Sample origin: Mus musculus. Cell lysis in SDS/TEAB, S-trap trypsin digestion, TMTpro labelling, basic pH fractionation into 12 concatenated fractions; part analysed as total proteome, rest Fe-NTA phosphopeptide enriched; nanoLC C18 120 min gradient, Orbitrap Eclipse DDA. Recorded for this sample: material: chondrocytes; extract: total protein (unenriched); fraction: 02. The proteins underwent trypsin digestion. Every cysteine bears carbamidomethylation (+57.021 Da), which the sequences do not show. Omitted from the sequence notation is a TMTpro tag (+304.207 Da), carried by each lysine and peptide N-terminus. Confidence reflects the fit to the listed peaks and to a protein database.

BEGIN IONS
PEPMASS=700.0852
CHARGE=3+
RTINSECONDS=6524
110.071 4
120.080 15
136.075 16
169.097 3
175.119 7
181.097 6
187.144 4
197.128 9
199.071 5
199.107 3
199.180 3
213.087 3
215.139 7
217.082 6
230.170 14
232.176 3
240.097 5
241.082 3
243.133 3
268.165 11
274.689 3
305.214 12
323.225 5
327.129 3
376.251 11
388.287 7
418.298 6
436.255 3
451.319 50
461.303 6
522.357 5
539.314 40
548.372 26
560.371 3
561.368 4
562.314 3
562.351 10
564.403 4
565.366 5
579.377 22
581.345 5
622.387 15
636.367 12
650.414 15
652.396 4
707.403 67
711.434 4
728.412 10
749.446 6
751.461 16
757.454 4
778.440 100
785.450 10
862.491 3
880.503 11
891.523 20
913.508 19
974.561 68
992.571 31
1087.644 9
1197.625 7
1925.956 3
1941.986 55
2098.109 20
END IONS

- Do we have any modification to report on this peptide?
  Nope.

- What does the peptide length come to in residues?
  It contains 14 residues.

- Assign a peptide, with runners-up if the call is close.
  AYPAAITILETAQK, 0.99

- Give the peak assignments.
  451.32 -> y1 +K; 579.38 -> y2 +Q; 650.41 -> y3 +A; 751.46 -> y4 +T; 880.50 -> y5 +E; 376.25 -> b1 +A; 539.31 -> b2 +Y; 636.37 -> b3 +P; 707.40 -> b4 +A; 778.44 -> b5 +A; 891.52 -> b6 +I; 992.57 -> b7 +T; 561.37 -> y2-H2O; 562.35 -> y2-NH3; 862.49 -> y5-H2O; 652.40 -> y9-NH3++; 974.56 -> b7-H2O; 1087.64 -> b8-H2O; 169.10 -> int(PA); 187.14 -> int(IT-CO); 197.13 -> int(IT-H2O); 215.14 -> int(IT); 243.13 -> int(LE); 136.08 -> immonium Y; 305.21 -> intact tag

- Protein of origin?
  E3 ubiquitin-protein ligase UBR5 (Ubr5, A0A2I3BQS6), residues 1125 to 1138.

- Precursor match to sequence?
  We calculate m/z 700.0850, so the error is +0.3 ppm.

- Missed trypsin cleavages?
  There are none.